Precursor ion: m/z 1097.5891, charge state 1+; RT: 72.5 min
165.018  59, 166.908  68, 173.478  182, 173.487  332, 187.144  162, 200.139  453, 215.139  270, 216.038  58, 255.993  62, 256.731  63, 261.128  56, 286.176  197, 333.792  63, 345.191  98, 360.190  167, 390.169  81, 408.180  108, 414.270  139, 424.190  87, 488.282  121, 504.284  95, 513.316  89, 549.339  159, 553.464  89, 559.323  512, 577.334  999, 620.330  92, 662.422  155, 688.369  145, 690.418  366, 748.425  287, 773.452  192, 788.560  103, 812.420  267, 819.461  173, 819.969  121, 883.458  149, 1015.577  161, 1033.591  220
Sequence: TLAKYLM[+15.9949]EL
Confidence: secure
Formula: C50H84N10O15S
Precursor error: -1.8 ppm
Cleavages seen: 5 of 8
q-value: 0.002
Neutral mass: 1096.582 Da
Matched peaks: 577.334 (b5) | 559.323 (b5-H2O) | 200.139 (internal AK) | 690.418 (b6) | 748.425 (y6-CH4SO) | 215.139 (b2) | 812.420 (y6) | 1033.591 (precursor-CH4SO) | 286.176 (b3) | 773.452 (b7-CH4SO) | 819.461 (y7-CH4SO) | 187.144 (a2) | 549.339 (a5) | 662.422 (a6) | 883.458 (y7) | 414.270 (b4) | 408.180 (y3) | 620.330 (y5-CH4SO) | 424.190 (internal YLM[+15.9949]) | 390.169 (y3-H2O) | 261.128 (internal LM[+15.9949])

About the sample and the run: Species: Homo sapiens. Experimental condition: run type: fraction series; strain: SK-N-MC expressing HLA-A*02:01; material: cells; health: Ewing sarcoma; treatment: untreated; extract: HLA class I peptides (bb7.2 immunoprecipitation); fraction: 5. No protease was used to prepare these peptides. The instrument used was Orbitrap Fusion.